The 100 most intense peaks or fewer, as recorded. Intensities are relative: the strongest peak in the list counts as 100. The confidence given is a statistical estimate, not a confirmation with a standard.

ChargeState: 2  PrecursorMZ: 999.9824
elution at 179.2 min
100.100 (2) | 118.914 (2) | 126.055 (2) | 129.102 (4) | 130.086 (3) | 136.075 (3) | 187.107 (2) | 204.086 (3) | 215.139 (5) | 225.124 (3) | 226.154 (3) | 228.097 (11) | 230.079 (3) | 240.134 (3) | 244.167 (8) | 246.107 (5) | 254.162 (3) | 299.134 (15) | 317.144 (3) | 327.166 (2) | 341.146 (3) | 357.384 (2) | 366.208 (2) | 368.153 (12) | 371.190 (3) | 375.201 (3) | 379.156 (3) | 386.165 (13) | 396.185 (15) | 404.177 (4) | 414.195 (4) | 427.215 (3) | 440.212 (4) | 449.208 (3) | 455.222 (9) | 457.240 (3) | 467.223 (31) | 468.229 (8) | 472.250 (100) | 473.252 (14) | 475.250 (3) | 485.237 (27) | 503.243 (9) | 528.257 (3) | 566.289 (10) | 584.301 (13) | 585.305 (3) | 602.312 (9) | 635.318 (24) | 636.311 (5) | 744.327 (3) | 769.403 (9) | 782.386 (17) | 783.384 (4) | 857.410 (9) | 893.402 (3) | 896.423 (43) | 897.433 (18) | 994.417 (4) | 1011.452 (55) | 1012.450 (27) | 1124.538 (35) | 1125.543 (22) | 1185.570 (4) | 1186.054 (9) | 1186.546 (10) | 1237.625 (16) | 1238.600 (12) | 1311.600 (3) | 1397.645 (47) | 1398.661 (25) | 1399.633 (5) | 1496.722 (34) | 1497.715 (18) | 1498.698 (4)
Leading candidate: SGTASVVC(+57.02)LLN(+0.98)NFYPREA (confidence 0.95)
Chemical formula: C87H135N23O29S
Calculated mass: 1997.9517 Da
Error: -0.7 ppm
Share of listed intensity explained: 72%
Ions assigned:
ion	m/z
y3 +REA	375.201
y4 +P	472.250
y5 +Y	635.318
y6 +F	782.386
y7 +N	896.423
y8 +N(+0.98)	1011.452
y9 +L	1124.538
y10 +L	1237.625
y11 +C(+57.02)	1397.645
y12 +V	1496.722
b3 +SGT	246.107
b4 +A	317.144
b5 +S	404.177
b6 +V	503.243
b7 +V	602.312
y4-17	455.222
y8-17	994.417
b3-18	228.097
b4-18	299.134
b5-18	386.165
b6-18	485.237
b7-18	584.301
b8-18	744.327
b9-18	857.410
a6	475.250
internal SV	187.107
internal N(+0.98)N	230.079
internal PR	254.162
Imm-Y	136.075
y4 iso1	473.252
b7-18 iso1	585.305
y6 iso1	783.384
y7 iso1	897.433
y8 iso1	1012.450
y9 iso1	1125.543
y12 iso1	1497.715

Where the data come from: Sample origin: Homo sapiens. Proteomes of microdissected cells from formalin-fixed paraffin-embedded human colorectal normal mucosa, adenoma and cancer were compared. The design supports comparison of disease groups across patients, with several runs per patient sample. Recorded for this sample: material: colorectal tissue, microdissected cells (FFPE); clinical group: normal mucosa. Fragmentation used: HCD.